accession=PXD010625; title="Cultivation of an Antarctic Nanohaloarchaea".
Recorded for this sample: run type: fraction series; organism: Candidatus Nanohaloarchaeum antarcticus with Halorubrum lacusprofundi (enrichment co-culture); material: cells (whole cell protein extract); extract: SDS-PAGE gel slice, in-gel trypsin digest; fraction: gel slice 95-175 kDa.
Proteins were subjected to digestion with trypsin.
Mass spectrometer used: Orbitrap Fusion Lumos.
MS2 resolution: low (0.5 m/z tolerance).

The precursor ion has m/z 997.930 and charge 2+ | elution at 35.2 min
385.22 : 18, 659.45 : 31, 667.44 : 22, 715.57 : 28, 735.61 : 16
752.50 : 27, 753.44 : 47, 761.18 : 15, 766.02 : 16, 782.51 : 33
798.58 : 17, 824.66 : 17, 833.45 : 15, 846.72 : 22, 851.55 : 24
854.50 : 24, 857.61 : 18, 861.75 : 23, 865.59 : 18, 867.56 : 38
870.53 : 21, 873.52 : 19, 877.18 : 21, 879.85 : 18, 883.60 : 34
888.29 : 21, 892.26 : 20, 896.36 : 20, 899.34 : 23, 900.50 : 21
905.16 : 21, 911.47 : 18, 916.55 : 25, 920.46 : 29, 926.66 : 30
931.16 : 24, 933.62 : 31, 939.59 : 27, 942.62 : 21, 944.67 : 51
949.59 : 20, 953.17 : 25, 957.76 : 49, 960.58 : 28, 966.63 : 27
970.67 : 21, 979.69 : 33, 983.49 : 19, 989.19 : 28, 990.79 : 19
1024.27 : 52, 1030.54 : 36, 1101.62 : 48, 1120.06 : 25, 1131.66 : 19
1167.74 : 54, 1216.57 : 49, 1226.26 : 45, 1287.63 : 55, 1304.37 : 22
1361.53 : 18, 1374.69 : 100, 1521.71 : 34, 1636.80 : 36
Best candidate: ATGEDFSADAFTDYVEEK
Estimated confidence: 0.99
Calculated mass: 1993.8429 Da; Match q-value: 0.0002; Neutral mass: 1993.845 Da; Stretches of unproven order: A1-E4, F11-T12, Y14-K18
Annotated peaks:
667.44,y5
782.51,y6
1030.54,y8
1101.62,y9
1216.57,y10
1287.63,y11
1374.69,y12
1521.71,y13
1636.80,y14
883.60,y7 or y15++
989.19,prec-H2O++